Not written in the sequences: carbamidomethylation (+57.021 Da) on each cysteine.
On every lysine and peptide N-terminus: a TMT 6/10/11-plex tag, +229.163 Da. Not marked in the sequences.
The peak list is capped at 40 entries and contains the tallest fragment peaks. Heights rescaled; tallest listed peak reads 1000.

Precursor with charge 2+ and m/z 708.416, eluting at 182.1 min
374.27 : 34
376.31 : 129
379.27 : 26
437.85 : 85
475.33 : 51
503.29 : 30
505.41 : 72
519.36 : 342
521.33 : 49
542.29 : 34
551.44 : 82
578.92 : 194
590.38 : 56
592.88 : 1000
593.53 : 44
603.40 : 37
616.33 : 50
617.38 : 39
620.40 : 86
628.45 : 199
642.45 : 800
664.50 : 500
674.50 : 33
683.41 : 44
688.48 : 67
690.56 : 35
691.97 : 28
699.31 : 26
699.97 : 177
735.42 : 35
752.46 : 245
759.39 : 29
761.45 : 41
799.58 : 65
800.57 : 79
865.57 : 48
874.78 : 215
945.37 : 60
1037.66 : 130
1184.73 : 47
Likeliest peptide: IAHIPLYFVN
Chance of being right: 99%
Formula: C67[13C]4H107N14[15N]O15; Monoisotopic mass: 1414.8176 Da; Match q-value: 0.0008; From protein: Aladin (AAAS, Q9NRG9); Species: Homo sapiens
Peak annotations:
374.27 : 34 [?]
376.31 : 129 [?]
379.27 : 26 [y3]
437.85 : 85 [b6^2]
475.33 : 51 [?]
503.29 : 30 [?]
505.41 : 72 [?]
519.36 : 342 [b7^2]
521.33 : 49 [?]
542.29 : 34 [y4]
551.44 : 82 [b3]
578.92 : 194 [?]
590.38 : 56 [?]
592.88 : 1000 [b8^2]
593.53 : 44 [?]
603.40 : 37 [?]
616.33 : 50 [?]
617.38 : 39 [?]
620.40 : 86 [?]
628.45 : 199 [?]
642.45 : 800 [b9^2]
664.50 : 500 [b4]
674.50 : 33 [?]
683.41 : 44 [?]
688.48 : 67 [?]
690.56 : 35 [?]
691.97 : 28 [?]
699.31 : 26 [?]
699.97 : 177 [?]
735.42 : 35 [y6-17]
752.46 : 245 [y6]
759.39 : 29 [?]
761.45 : 41 [b5]
799.58 : 65 [?]
800.57 : 79 [?]
865.57 : 48 [y7]
874.78 : 215 [b6]
945.37 : 60 [?]
1037.66 : 130 [b7]
1184.73 : 47 [b8]

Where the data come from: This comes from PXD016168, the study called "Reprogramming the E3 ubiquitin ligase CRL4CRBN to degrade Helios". Sample: Homo sapiens. Sample conditions: run type: fraction series; strain: Jurkat; material: cells; health: T-cell acute lymphoblastic leukemia cell line; time: 4 hours; tmt channels: vehicle (DMSO) x3, ALV1 1 µM, ALV2 1 µM; fraction: 23. Proteins were cut into peptides with trypsin. Tandem mass spectra were obtained on Orbitrap Fusion Lumos by means of CID fragmentation. MS2 resolution: low (0.5 m/z tolerance).